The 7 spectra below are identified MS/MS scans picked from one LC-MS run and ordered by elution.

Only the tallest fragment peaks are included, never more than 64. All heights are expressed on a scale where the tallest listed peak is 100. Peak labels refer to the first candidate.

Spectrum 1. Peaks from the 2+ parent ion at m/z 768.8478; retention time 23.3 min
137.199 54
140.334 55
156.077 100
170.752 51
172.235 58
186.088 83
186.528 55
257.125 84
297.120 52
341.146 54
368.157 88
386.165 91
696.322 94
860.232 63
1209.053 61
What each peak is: [(156.077, "y1"), (186.088, "int. AN"), (257.125, "y2"), (297.120, "b3-18"), (368.157, "b4-18"), (386.165, "b4"), (696.322, "y7")]
Best candidate: EANAAAPSEPAAAETH
ID confidence: fairly high
Also possible: -
Mods: none; Elemental formula: C63H97N19O26; Error: -2.7 ppm; Matched intensity: 57%; Precursor neutral mass: 1535.681 Da; Order not shown by the fragments: E1-A4, A5-E9, P10-E14

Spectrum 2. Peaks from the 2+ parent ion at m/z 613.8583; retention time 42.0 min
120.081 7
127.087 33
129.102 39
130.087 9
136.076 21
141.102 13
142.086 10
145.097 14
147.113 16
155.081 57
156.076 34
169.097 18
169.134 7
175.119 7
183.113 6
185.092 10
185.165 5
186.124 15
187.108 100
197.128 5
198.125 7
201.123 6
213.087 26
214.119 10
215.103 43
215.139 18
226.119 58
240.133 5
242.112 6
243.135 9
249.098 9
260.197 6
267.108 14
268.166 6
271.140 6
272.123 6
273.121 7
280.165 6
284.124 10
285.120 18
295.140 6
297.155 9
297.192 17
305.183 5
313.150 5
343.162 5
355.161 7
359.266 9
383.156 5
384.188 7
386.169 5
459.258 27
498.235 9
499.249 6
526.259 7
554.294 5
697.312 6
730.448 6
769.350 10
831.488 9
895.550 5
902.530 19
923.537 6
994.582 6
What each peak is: [(127.087, "a2"), (129.102, "y1-18"), (130.087, "y1-17"), (147.113, "y1"), (155.081, "b2"), (198.125, "a3"), (226.119, "b3"), (260.197, "y2"), (268.166, "int. PAV"), (273.121, "int. TGN"), (359.266, "y3"), (554.294, "b7"), (730.448, "y7"), (831.488, "y8"), (902.530, "y9")]
Best candidate: GPAVATGNTVVLK
ID confidence: high
Also possible: -
Mods: none; Elemental formula: C54H95N15O17; Error: -0.8 ppm; Matched intensity: 31%; Precursor neutral mass: 1225.702 Da; Order not shown by the fragments: G1-P2, N8-V10

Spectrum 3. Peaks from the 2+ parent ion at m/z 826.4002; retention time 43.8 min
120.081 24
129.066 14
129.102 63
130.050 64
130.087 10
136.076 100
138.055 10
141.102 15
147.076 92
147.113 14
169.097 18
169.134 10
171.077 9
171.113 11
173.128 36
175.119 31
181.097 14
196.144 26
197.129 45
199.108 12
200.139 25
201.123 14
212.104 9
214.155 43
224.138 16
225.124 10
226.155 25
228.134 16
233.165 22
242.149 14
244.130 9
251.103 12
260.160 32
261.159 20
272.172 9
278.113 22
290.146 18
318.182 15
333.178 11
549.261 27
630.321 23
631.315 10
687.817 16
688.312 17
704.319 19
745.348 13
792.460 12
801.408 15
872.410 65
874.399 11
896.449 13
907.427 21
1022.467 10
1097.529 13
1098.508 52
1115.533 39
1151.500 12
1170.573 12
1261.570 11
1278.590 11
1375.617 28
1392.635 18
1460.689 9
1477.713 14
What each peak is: [(129.066, "y1-18"), (130.050, "y1-17"), (136.076, "imm Y"), (147.076, "y1"), (173.128, "int. LS-28"), (200.139, "int. NI-28"), (201.123, "int. LS"), (214.155, "a2"), (224.138, "b2-18"), (225.124, "b2-17"), (228.134, "int. NI"), (242.149, "b2"), (260.160, "y2"), (278.113, "int. YN"), (549.261, "b10-18^2+"), (687.817, "b12-18^2+"), (688.312, "b12-17^2+"), (896.449, "b8-17"), (1097.529, "b10-18"), (1098.508, "b10-17"), (1115.533, "b10"), (1261.570, "b11-17"), (1278.590, "b11"), (1375.617, "b12-17"), (1392.635, "b12")]
Best candidate: QLEDGRTLSDYNIQ
ID confidence: fairly high
Also possible: -
Mods: none; Elemental formula: C69H110N20O27; Error: +0.6 ppm; Matched intensity: 51%; Precursor neutral mass: 1650.786 Da; Order not shown by the fragments: Q1-L2, E3-D10

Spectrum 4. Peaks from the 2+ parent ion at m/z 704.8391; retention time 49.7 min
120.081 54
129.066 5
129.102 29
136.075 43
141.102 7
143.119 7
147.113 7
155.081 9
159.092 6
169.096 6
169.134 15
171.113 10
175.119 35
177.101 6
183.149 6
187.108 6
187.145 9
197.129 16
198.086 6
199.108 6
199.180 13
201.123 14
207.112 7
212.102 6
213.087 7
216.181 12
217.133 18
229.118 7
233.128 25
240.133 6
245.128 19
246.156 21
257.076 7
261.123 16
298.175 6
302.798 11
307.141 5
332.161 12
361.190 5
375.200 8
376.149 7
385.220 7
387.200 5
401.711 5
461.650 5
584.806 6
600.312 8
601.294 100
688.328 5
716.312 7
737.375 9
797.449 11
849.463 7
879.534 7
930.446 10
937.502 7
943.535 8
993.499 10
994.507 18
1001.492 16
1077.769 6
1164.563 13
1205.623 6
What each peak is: [(120.081, "imm F"), (136.075, "imm Y"), (175.119, "y1"), (201.123, "int. ID-28"), (213.087, "int. DP"), (217.133, "a2"), (229.118, "int. ID"), (233.128, "int. PY-28"), (245.128, "b2"), (246.156, "y2"), (261.123, "int. PY"), (332.161, "int. PYA"), (375.200, "y3"), (601.294, "y5"), (716.312, "y6"), (930.446, "y8"), (1001.492, "y9"), (1164.563, "y10")]
Best candidate: FPYATIDPEEAR
ID confidence: high
Also possible: -
Mods: none; Elemental formula: C64H93N15O21; Error: -2.4 ppm; Matched intensity: 53%; Precursor neutral mass: 1407.664 Da; Order not shown by the fragments: F1-P2, T5-I6, P8-E9

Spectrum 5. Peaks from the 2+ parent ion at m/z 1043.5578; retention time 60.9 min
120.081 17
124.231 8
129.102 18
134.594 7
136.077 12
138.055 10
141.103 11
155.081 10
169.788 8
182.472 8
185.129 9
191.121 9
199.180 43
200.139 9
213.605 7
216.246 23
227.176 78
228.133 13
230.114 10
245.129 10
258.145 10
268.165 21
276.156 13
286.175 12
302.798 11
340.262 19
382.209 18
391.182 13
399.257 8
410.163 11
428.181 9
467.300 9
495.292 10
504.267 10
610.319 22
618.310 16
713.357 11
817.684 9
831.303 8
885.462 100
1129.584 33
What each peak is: [(120.081, "imm F"), (129.102, "y1-18"), (155.081, "int. PG"), (185.129, "int. IA"), (199.180, "a2"), (200.139, "int. LN-28"), (227.176, "b2"), (228.133, "int. LN"), (230.114, "int. ATG"), (245.129, "int. PF"), (258.145, "y2-18"), (268.165, "int. PGL"), (276.156, "y2"), (286.175, "int. IAT"), (340.262, "b3"), (382.209, "int. PGLN"), (391.182, "y3"), (495.292, "int. PGLNI"), (504.267, "y4"), (610.319, "int. PGLNID"), (618.310, "y5"), (885.462, "y8"), (1129.584, "y10")]
Best candidate: ILIATGSEATPFPGLNIDEK
ID confidence: fairly high
Also possible: -
Mods: none; Elemental formula: C94H152N22O31; Error: +0.8 ppm; Matched intensity: 74%; Precursor neutral mass: 2085.101 Da; Order not shown by the fragments: A4-T10, P11-F12, P13-L15, E19-K20

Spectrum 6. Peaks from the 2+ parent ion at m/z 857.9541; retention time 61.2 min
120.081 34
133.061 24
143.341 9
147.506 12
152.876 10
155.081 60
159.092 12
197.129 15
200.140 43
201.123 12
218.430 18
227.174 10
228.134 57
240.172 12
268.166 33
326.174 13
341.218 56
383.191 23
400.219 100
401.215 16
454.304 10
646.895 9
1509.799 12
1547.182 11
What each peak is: [(120.081, "imm F"), (133.061, "y1"), (155.081, "int. PG"), (200.140, "a2"), (227.174, "int. IL"), (228.134, "b2"), (268.166, "int. PGL"), (341.218, "b3"), (383.191, "y4-17"), (400.219, "y4"), (454.304, "b4")]
Best candidate: NILIATGSEATPFPGLN
ID confidence: fairly high
Also possible: -
Mods: none; Elemental formula: C77H123N19O25; Error: -0.1 ppm; Matched intensity: 74%; Precursor neutral mass: 1713.894 Da; Order not shown by the fragments: N1-I2, A5-F13, P14-L16

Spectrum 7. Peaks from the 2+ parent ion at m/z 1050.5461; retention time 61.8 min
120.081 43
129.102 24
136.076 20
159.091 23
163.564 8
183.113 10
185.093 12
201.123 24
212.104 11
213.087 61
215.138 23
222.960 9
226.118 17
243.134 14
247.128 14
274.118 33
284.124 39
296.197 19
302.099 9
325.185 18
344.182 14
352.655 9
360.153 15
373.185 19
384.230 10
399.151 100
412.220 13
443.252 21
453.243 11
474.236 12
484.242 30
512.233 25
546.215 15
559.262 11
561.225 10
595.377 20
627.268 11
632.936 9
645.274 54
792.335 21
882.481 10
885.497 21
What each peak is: [(120.081, "imm F"), (183.113, "b2-18"), (201.123, "b2"), (247.128, "y2"), (284.124, "int. PDA"), (296.197, "b3-18"), (302.099, "int. DAD"), (325.185, "int. PNI"), (344.182, "int. TLE"), (360.153, "int. FPD"), (399.151, "int. PDAD"), (412.220, "int. SPNI"), (443.252, "b4"), (512.233, "int. PDADL"), (627.268, "y6-18"), (645.274, "y6"), (792.335, "y7"), (885.497, "b9")]
Best candidate: VTLELGGKSPNIVFPDADLD
ID confidence: fairly high
Also possible: -
Mods: none; Elemental formula: C94H150N22O32; Error: -0.5 ppm; Matched intensity: 53%; Precursor neutral mass: 2099.078 Da; Order not shown by the fragments: V1-T2, L3-E4, L5-S9, P10-V13, P15-D18, L19-D20

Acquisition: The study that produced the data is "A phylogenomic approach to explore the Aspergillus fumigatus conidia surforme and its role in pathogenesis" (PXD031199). Sample conditions: material: conidial surface peptides (trypsin shaving); medium: potato dextrose agar. Digestion protease: trypsin. Instrument: Q Exactive HF.